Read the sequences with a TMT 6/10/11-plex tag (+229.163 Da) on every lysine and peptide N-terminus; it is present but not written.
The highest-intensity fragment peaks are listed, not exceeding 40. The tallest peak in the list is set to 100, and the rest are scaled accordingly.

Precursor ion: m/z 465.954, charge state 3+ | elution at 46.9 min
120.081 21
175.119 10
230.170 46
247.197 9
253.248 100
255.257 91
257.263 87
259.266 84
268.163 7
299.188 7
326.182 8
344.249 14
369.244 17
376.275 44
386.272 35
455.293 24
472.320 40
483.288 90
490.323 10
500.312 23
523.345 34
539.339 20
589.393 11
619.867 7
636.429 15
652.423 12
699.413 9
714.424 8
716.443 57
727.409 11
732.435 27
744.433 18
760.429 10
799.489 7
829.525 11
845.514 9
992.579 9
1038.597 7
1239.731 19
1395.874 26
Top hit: unknown

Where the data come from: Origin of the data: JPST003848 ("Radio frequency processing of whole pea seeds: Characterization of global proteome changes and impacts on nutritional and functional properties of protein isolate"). Source species: Lathyrus oleraceus subsp. oleraceus. Recorded for this sample: material: seed protein isolate. The proteins had been digested by trypsin. Instrument: Q Exactive.